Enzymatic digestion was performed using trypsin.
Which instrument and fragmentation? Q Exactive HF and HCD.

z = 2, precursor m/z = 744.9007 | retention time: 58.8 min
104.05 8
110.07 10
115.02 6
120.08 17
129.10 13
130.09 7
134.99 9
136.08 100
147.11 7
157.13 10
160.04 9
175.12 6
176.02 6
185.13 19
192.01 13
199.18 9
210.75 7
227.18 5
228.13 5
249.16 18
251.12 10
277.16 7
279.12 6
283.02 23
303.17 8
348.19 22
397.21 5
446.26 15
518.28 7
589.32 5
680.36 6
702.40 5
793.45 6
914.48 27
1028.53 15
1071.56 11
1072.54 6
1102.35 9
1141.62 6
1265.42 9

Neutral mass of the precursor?
Multiplying (m/z − 1.00728) by 2 gives a neutral mass of 1487.787 Da.

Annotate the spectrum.
147.11 is y1, 518.28 is y4, 589.32 is y5, 702.40 is y6, 914.48 is y8, 1028.53 is y9, 1141.62 is y10, 185.13 is b2, 348.19 is b3, 129.10 is y1-H2O, 130.09 is y1-NH3, 157.13 is a2, 228.13 is internal-IN, 249.16 is internal-YI-CO, 277.16 is internal-YI, 397.21 is internal-PDLA, 136.08 is immonium Y

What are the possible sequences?
LAYINPDLALEEK - 99%